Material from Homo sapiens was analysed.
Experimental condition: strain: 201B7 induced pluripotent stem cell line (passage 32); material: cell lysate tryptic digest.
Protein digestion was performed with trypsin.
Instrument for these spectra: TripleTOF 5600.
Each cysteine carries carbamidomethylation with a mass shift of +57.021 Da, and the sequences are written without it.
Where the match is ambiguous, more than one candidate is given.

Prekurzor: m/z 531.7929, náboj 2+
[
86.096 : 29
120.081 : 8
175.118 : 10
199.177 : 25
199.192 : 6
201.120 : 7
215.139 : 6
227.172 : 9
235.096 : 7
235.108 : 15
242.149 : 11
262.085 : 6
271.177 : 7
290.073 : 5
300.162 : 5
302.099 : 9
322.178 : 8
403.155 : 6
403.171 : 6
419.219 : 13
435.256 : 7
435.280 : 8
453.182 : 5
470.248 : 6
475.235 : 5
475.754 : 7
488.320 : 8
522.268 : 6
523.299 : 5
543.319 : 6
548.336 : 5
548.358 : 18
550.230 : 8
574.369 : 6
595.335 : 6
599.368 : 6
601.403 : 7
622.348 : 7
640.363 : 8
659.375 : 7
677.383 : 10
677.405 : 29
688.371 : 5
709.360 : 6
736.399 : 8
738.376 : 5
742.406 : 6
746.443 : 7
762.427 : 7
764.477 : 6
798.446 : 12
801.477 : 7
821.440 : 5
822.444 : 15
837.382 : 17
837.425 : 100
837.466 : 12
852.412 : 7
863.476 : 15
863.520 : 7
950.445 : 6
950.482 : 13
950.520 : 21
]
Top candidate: QIGEFIVTR, probability 90%
Modifications: none; Elemental formula: C48H79N13O14; Bonds covered: 4 of 8; Source protein: Tumor necrosis factor ligand superfamily member 12 (TNFSF12, O43508); Species: Homo sapiens; Residues the ladder does not order: Q1-I2, G3-F5, V7-T8
Fragment matches: imm(L/I) (86.10), imm(F) (120.08), y1 (175.12), b2 (242.15), a3 (271.18), y4 (488.32), b6 (688.37), y7 (821.44)